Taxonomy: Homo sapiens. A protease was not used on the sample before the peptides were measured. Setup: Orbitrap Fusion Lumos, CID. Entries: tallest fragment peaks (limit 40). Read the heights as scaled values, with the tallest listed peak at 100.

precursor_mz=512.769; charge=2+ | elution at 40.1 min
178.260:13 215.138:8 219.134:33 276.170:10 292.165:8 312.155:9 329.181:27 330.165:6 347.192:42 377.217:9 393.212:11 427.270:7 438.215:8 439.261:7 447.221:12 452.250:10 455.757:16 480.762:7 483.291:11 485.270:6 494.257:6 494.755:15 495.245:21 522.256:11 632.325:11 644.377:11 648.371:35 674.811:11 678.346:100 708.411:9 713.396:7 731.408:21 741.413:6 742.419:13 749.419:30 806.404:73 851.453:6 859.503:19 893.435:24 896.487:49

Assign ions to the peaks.
y2 at 219.13, y3 at 347.19, y6 at 632.33, b2 at 292.17, b3 at 393.21, b4 at 522.26, b6 at 678.35, b7 at 806.40, b8 at 893.44, b8^2 at 447.22, y3-18 at 329.18, y3-17 at 330.17, y5-18 at 485.27, b8-18^2 at 438.22, a4 at 494.26

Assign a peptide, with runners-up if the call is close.
KYTEGVQSL (firm)

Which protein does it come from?
FACT complex subunit SPT16 (SUPT16H, Q9Y5B9), residues 892 to 900.

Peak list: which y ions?
y2, y3 and y6.

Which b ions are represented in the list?
b2, b3, b4, b6, b7 and b8.